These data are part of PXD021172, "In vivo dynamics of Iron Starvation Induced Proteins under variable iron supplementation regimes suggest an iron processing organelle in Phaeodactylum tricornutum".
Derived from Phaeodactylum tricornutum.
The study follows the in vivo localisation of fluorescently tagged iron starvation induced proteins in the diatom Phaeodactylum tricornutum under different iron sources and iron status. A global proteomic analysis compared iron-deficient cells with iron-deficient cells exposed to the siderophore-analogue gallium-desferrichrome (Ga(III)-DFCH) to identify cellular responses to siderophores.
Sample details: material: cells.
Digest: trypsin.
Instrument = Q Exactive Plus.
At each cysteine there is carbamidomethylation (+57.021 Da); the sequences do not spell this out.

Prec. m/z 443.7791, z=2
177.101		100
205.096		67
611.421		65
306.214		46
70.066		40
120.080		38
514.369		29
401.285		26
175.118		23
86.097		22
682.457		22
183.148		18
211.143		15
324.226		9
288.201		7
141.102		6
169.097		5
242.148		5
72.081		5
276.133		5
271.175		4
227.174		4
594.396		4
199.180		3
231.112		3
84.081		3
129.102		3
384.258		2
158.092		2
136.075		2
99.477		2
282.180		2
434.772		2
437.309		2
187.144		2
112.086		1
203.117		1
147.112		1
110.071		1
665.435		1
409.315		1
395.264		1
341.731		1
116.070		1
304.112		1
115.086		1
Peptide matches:
1. GFAPLLLR | 0.99
Molecular formula: C43H71N11O9
Bond coverage: 6 of 7
Measured neutral mass: 885.544 Da
Stretches of unproven order: G1-F2
Assignments: 177.10 -> a(2) | 205.10 -> b(2) | 611.42 -> y(5) | 306.21 -> y(5)++ | 70.07 -> P immonium | 120.08 -> F immonium | 514.37 -> y(4) | 401.29 -> y(3) | 175.12 -> y(1) | 86.10 -> L/I immonium | 682.46 -> y(6) | 183.15 -> int. PL-CO | 211.14 -> int. PL | 324.23 -> int. PLL | 288.20 -> y(2) | 141.10 -> int. AP-CO | 169.10 -> int. AP | 276.13 -> b(3) | 271.18 -> y(2)-NH3 | 227.17 -> int. LL | 594.40 -> y(5)-NH3 | 199.18 -> int. LL-CO | 384.26 -> y(3)-NH3 | 158.09 -> y(1)-NH3 | 282.18 -> int. APL | 434.77 -> p-H2O++ | 437.31 -> int. PLLL | 112.09 -> R-NH3 immonium | 665.44 -> y(6)-NH3 | 395.26 -> int. APLL | 341.73 -> y(6)++